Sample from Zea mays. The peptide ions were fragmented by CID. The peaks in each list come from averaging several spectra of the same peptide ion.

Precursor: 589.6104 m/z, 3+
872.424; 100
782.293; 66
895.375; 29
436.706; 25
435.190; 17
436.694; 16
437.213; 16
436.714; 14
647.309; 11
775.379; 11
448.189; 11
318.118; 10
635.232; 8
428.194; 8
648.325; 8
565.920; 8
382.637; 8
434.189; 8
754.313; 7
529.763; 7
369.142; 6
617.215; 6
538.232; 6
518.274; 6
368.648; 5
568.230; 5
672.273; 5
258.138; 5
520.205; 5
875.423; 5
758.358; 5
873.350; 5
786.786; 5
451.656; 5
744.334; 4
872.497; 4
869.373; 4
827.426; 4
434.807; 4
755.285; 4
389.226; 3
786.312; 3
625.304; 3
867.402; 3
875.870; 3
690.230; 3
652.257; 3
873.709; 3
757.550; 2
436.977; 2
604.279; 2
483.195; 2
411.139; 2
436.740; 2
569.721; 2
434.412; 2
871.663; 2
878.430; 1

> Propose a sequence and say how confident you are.
GHHMGDFIPQEELEK, probability 99%

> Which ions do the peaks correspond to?
y3 389.226 | y4 518.274 | y5 647.309 | y6 775.379 | y7 872.424 | y7²⁺ 436.714 | b5 520.205 | b6 635.232 | b6²⁺ 318.118 | b7 782.293 | b8 895.375 | b8²⁺ 448.189 | y2-H2O 258.138 | y6-NH3 758.358 | y7-NH3²⁺ 428.194 | b6-H2O 617.215 | b7-H2O²⁺ 382.637

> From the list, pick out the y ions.
y3, y4, y5, y6 and y7.